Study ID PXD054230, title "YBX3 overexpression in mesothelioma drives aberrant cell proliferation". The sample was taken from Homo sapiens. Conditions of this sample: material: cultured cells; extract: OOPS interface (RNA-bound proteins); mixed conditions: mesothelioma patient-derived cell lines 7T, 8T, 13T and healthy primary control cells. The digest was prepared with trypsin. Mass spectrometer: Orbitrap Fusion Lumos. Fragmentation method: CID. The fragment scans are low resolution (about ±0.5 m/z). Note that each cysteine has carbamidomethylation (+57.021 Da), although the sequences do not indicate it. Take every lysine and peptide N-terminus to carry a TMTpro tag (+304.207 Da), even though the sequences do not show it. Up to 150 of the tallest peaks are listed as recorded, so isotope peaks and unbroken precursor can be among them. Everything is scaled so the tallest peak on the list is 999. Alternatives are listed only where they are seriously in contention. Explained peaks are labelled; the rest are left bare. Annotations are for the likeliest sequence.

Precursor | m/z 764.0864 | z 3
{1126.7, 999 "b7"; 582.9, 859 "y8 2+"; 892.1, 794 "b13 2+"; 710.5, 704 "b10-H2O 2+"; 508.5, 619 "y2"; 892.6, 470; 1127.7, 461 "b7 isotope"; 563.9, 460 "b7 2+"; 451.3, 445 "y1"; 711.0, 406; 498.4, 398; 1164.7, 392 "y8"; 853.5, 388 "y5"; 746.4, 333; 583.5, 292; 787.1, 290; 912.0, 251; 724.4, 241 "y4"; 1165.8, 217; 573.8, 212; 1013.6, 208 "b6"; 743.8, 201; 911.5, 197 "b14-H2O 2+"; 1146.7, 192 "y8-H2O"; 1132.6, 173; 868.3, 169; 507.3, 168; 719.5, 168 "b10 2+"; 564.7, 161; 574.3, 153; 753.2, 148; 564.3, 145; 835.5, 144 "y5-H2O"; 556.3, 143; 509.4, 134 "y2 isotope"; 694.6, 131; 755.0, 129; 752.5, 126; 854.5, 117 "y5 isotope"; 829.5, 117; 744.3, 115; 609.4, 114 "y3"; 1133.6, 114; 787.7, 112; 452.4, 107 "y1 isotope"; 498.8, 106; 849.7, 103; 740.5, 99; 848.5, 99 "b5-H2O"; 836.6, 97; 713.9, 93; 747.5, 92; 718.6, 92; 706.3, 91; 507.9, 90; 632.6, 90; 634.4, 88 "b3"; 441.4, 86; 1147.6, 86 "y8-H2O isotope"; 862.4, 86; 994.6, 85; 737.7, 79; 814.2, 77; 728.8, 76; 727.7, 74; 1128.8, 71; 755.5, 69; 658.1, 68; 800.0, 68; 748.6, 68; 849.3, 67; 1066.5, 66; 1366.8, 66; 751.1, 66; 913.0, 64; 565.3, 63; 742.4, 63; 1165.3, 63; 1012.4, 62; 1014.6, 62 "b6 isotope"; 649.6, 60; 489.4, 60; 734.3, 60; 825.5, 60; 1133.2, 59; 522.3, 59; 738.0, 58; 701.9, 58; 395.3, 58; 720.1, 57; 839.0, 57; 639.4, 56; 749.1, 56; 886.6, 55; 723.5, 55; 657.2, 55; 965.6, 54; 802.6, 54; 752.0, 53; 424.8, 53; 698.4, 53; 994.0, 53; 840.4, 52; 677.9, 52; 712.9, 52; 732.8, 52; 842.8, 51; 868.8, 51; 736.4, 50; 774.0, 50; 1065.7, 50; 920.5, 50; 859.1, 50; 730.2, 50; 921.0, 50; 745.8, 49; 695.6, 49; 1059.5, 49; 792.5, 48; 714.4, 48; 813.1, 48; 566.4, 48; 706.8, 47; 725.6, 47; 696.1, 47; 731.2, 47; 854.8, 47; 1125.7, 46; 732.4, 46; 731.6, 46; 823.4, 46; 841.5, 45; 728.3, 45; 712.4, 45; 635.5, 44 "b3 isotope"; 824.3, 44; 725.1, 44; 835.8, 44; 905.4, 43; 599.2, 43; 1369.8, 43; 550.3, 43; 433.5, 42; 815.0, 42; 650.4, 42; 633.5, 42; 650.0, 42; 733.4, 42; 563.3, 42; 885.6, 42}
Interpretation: SLEMTFIPTIEDTGK (almost certain, 99%)
PTMs: only the fixed ones
Elemental formula: C90[13C]14H170N18[15N]4O32S
Monoisotopic mass: 2289.2423 Da
Mass error: -2.2 ppm
Intensity explained: 42%
Bond coverage: 8 of 14
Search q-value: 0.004
Precursor neutral mass: 2289.237 Da